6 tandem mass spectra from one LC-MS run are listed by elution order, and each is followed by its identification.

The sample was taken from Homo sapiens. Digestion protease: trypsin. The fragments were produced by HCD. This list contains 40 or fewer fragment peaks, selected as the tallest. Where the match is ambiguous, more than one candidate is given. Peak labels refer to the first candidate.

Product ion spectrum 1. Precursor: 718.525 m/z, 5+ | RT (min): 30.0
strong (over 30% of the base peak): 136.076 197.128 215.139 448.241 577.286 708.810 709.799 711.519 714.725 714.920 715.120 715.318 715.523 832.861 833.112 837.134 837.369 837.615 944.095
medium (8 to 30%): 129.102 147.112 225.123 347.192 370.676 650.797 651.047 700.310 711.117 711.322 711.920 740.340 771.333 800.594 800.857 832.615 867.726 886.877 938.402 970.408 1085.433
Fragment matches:
m/z 147.112: y1 +K
m/z 347.192: y3 +AE
m/z 448.241: y4 +T
m/z 577.286: y5 +E
m/z 740.340: y6 +Y
m/z 370.676: y6 2+
m/z 970.408: y8 +DD
m/z 1085.433: y9 +D
m/z 771.333: y13 2+
m/z 944.095: y24 3+
m/z 129.102: y1-H2O
m/z 837.369: y7-H2O
m/z 225.123: b2-H2O
m/z 215.139: a2
m/z 714.725: precursor-H2O 5+
m/z 714.920: precursor-NH3 5+
m/z 136.076: imm Y
m/z 715.120: precursor-NH3 5+ isotope
m/z 715.318: precursor-NH3 5+ 2nd isotope
m/z 715.523: precursor-NH3 5+ 3rd isotope
Putative peptide: EIEEEKTEDKLKDNDTENKDVDDDYETAEK isolated at M+1
Confidence: fairly confident

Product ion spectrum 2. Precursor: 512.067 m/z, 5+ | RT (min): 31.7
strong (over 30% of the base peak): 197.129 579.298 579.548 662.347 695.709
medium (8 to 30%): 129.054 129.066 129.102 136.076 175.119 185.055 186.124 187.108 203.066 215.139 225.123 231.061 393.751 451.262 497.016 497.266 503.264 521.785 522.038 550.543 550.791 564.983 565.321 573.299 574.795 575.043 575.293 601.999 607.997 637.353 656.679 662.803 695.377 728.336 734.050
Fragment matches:
m/z 175.119: y1 +R
m/z 393.751: y6 2+
m/z 451.262: y7 2+ +D
m/z 573.299: y9 2+ +ED
m/z 637.353: y10 2+ +K
m/z 564.983: y13 3+ +KYK
m/z 607.997: y14 3+ +E
m/z 662.347: y15 3+ +Y
m/z 695.377: y16 3+ +V
m/z 225.123: b2-H2O
m/z 215.139: a2
m/z 136.076: imm Y
m/z 565.321: y13 3+ isotope
m/z 695.709: y16 3+ isotope
Putative peptide: EIDDVYEKYKKEDDLNQKKR
Confidence: fairly confident

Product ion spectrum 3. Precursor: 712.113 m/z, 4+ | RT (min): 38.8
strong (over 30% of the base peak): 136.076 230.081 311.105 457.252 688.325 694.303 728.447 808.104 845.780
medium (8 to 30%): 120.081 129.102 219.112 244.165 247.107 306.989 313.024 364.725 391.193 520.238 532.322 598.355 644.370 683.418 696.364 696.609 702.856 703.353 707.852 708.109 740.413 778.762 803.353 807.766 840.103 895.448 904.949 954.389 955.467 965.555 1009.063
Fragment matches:
m/z 532.322: y4
m/z 728.447: y6 +PV
m/z 364.725: y6 2+
m/z 965.555: y16 2+
m/z 1009.063: y17 2+ +S
m/z 740.413: y19 3+ +TT
m/z 778.762: y20 3+ +D
m/z 807.766: y21 3+ +S
m/z 845.780: y22 3+ +N
m/z 311.105: b2 +YM[+15.9949]
m/z 247.107: b2-CH4SO
m/z 707.852: precursor-NH3 4+
m/z 120.081: imm F
m/z 136.076: imm Y
m/z 708.109: precursor-NH3 4+ isotope
m/z 808.104: y21 3+ isotope
Putative peptide: YM[+15.9949]NSDTTSPELREHLAQKPVFLPR
Confidence: fairly confident

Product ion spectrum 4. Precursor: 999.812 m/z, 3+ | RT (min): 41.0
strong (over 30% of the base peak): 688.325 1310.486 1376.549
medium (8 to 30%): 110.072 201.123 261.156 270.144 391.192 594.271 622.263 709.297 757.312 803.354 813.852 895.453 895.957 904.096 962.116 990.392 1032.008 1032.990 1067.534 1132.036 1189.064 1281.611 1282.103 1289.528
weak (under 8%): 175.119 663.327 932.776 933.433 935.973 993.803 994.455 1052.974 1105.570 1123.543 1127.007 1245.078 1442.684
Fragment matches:
m/z 261.156: y2 +NK
m/z 663.327: y6
m/z 1105.570: y10
m/z 1442.684: y13 +EAH
m/z 895.453: y16 2+ +PHI
m/z 1032.008: y19 2+ +GSE
m/z 1067.534: y20 2+ +A
m/z 1132.036: y21 2+ +E
m/z 1189.064: y22 2+ +N
m/z 1281.611: y24 2+ +GQ
m/z 932.776: y26 3+ +SF
m/z 201.123: b2 +IS
m/z 1123.543: y21-NH3 2+
m/z 270.144: b3-H2O
m/z 993.803: precursor-NH3 3+
m/z 110.072: imm H
m/z 895.957: y16 2+ isotope
m/z 1282.103: y24 2+ isotope
Putative peptide: ISSFGQNEAGSEPHIEAHSLELSSLDNK isolated at M+1
Confidence: fairly confident

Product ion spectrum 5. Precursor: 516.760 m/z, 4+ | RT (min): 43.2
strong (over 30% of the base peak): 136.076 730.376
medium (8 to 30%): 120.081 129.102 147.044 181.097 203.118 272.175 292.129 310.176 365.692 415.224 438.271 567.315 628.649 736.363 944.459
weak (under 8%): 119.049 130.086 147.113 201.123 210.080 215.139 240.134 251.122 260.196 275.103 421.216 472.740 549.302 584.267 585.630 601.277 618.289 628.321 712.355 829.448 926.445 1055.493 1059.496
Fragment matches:
m/z 147.113: y1 +K
m/z 310.176: y2 +Y
m/z 438.271: y3 +K
m/z 567.315: y4 +E
m/z 730.376: y5 +Y
m/z 365.692: y5 2+
m/z 829.448: y6 +V
m/z 415.224: y6 2+
m/z 472.740: y7 2+ +D
m/z 1059.496: y8 +D
m/z 292.129: b2 +YQ
m/z 618.289: b10 2+
m/z 129.102: y1-H2O
m/z 130.086: y1-NH3
m/z 549.302: y4-H2O
m/z 275.103: b2-NH3
m/z 215.139: int. TL
m/z 584.267: int. YEKY
m/z 136.076: imm Y
Putative peptide: YQETLKEIDDVYEKYK
Confidence: confident

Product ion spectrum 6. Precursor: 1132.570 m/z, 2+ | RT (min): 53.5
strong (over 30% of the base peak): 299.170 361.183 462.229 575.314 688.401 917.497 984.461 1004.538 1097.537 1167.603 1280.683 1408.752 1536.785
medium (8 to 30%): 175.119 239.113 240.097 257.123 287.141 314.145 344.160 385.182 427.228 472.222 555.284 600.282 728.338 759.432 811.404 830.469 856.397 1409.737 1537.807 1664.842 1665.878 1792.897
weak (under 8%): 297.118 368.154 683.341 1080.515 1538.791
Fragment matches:
m/z 175.119: y1 +R
m/z 361.183: y3 +GE
m/z 462.229: y4 +T
m/z 575.314: y5 +L
m/z 688.401: y6 +L
m/z 759.432: y7 +A
m/z 830.469: y8 +A
m/z 917.497: y9 +S
m/z 1004.538: y10 +S
m/z 1167.603: y11 +Y
m/z 1280.683: y12 +L
m/z 1408.752: y13 +Q
m/z 1536.785: y14 +Q
m/z 1664.842: y15 +Q
m/z 1792.897: y16 +Q
m/z 287.141: b2 +[+42.0106]-ML
m/z 344.160: b3 +G
m/z 472.222: b4 +Q
m/z 600.282: b5 +Q
m/z 728.338: b6 +Q
m/z 856.397: b7 +Q
m/z 984.461: b8 +Q
m/z 1097.537: b9 +L
m/z 1080.515: b9-NH3
m/z 257.123: int. QQ
m/z 299.170: int. LGQ
m/z 314.145: int. GQQ
m/z 385.182: int. QQQ
m/z 427.228: int. LGQQ
Putative peptide: [+42.0106]-MLGQQQQQLYSSAALLTGER
Confidence: confident